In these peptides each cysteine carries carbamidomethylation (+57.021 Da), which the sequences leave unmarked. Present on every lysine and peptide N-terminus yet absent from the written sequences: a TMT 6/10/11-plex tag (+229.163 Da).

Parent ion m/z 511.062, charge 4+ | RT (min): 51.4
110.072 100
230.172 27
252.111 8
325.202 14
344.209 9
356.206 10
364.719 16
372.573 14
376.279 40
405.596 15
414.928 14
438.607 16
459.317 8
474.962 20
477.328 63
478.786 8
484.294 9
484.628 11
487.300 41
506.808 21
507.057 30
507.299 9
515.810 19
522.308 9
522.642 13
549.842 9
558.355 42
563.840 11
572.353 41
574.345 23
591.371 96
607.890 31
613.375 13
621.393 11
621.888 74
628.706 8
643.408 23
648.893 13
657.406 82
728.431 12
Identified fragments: 376.279 (y1); 477.328 (y2); 591.371 (y3); 728.431 (y4); 364.719 (y4^2+); 487.300 (b4^2+); 325.202 (b4^3+); 515.810 (b5^2+); 344.209 (b5^3+); 572.353 (b6^2+); 621.888 (b7^2+); 414.928 (b7^3+); 657.406 (b8^2+); 438.607 (b8^3+); 484.294 (b9^3+); 522.308 (b10^3+); 459.317 (y2-18); 574.345 (y3-17); 356.206 (y4-17^2+); 478.786 (b4-17^2+); 507.299 (b5-17^2+); 563.840 (b6-17^2+); 613.375 (b7-17^2+); 648.893 (b8-17^2+); 506.808 (precursor-17^4+); 252.111 (int(HN)); 110.072 (imm. H); 230.172 (cleaved tag); 484.628 (b9^3+ iso1); 507.057 (precursor-17^4+ iso1); 522.642 (b10^3+ iso1)
Potential peptides: {"RDKDGIVAHNTK": "near certain, 99%"}
Modified residues: only the fixed ones; Elemental formula: C80[13C]12H156N23[15N]3O25; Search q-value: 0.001; Protein: 4Fe-4S ferredoxin iron-sulfur binding domain protein (Dhaf_3360, B8G2M8); Position in protein: 121-132; Taxon: Desulfitobacterium hafniense

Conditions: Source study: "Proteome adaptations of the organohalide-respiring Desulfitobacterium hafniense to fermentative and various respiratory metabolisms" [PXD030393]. Sample origin: Desulfitobacterium hafniense DCB-2. The sample: strain: DCB-2; material: cells; extract: OFF-Gel peptide fraction; fraction: 11. The peptides come from proteins digested with trypsin. Instrument and fragmentation method: Orbitrap Fusion Lumos, HCD.